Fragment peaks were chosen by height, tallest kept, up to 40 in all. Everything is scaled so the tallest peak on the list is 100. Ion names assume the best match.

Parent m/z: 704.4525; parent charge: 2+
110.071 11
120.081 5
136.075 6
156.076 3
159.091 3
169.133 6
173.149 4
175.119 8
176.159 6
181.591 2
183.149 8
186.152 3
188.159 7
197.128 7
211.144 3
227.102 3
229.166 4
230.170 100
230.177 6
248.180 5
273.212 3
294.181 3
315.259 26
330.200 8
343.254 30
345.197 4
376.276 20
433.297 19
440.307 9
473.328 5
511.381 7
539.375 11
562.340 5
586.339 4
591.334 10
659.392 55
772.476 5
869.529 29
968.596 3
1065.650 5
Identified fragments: [(376.276, "y1 +K[+229.1629]"), (433.297, "y2 +G"), (562.340, "y3 +E"), (659.392, "y4 +P"), (330.200, "y4^2+"), (772.476, "y5 +L"), (869.529, "y6 +P"), (968.596, "y7 +V"), (1065.650, "y8 +P"), (343.254, "b1 +[+229.1629]-L"), (440.307, "b2 +P"), (539.375, "b3 +V"), (315.259, "a1"), (511.381, "a3"), (169.133, "PV-CO internal"), (183.149, "PL-CO internal"), (197.128, "PV internal"), (211.144, "PL internal"), (227.102, "PE internal"), (294.181, "PVP internal"), (230.170, "cleaved tag")]
Peptide candidates:
- [+229.1629]-LPVPLPEGK[+229.1629] (confidence 0.99)
Calculated mass: 1406.8903 Da; Precursor error: +0.1 ppm; Share of listed intensity explained: 79%; Bond coverage: 8 of 8; Order not fixed by the main ion series: none

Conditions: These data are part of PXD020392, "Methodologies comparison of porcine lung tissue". Material from Sus scrofa domesticus was analysed. Cleaved with trypsin. The peptide ions were fragmented by HCD; the mass spectrometer was Orbitrap Fusion Lumos.